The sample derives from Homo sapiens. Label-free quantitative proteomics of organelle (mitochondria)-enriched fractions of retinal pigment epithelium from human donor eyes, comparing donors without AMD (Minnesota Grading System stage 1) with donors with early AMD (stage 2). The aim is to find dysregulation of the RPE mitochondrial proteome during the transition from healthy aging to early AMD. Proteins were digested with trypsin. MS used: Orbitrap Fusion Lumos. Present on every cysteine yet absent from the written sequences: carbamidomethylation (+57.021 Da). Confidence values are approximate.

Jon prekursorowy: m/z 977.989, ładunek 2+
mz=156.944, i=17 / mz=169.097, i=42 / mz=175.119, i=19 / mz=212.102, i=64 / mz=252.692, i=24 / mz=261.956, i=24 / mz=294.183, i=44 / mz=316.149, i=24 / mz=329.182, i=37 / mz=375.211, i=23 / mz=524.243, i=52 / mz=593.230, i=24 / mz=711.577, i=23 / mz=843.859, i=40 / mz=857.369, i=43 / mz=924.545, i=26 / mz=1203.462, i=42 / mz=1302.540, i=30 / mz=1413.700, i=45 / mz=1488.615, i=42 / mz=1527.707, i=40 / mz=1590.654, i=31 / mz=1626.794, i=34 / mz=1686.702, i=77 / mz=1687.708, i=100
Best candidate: GTAVVNGEFKDLSLDDFK
Match confidence: high, 90%
Mods: none
Elemental formula: C87H135N21O30
Calculated mass: 1953.9684 Da
Backbone bonds with an ion: 5 of 17
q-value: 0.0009
From protein: Thioredoxin-dependent peroxide reductase, mitochondrial (PRDX3, P30048)
Ions assigned: 294.183 [y2], 524.243 [y4], 1413.700 [y12], 1527.707 [y13], 1626.794 [y14], 329.182 [b4], 212.102 [b3-H2O], 316.149 [internal DLS]